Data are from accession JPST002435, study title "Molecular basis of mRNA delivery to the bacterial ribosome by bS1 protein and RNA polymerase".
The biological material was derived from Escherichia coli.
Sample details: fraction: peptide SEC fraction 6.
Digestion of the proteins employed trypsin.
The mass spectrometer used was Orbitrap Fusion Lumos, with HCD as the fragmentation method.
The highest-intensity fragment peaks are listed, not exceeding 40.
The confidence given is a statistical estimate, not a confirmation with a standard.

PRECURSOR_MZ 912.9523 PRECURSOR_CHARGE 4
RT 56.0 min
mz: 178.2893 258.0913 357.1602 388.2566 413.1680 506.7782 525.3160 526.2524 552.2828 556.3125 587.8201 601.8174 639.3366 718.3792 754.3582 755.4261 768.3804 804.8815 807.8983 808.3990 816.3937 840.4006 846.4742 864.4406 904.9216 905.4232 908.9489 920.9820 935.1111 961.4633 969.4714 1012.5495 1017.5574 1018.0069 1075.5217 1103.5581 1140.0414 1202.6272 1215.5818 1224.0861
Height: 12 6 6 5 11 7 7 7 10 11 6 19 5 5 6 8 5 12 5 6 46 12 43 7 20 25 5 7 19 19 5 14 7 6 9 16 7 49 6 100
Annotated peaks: 388.2566 (y4) | 525.3160 (y5) | 755.4261 (y7) | 1017.5574 (y9) | 754.3582 (y14^2) | 804.8815 (y15^2) | 840.4006 (y16^2) | 904.9216 (y17^2) | 961.4633 (y18^2) | 1018.0069 (y19^2) | 1075.5217 (y20^2) | 1140.0414 (y21^2) | 1224.0861 (y23^2) | 816.3937 (y23^3) | 935.1111 (y26^3) | 846.4742 (b8) | 1103.5581 (b10) | 552.2828 (b10^2) | 1202.6272 (b11) | 601.8174 (b11^2) | 807.8983 (b15^2) | 864.4406 (b16^2) | 920.9820 (b17^2) | 1215.5818 (y23-NH3^2) | 258.0913 (PC(+57.02) internal) | 357.1602 (PC(+57.02)V internal) | 413.1680 (PAED internal) | 526.2524 (PAEDL internal) | 639.3366 (PAEDLI internal) | 808.3990 (b15^2 13C) | 905.4232 (y17^2 13C)
Candidate: KLAEVTGFPC(+57.02)VPAEDLIEATSDC(+57.02)GAYVMVHGALK
Confidence in the match: 90%
Elemental formula: C160H254N40O51S3
Error: +3.5 ppm
Intensity explained: 88%
Backbone bonds with an ion: 15 of 33
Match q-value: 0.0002
Species: Escherichia coli
Observed mass: 3647.780 Da
Stretches of unproven order: K1-F8, P9-C10, P12-A13, S21-A25, Y26-V27, M28-V29, G31-K34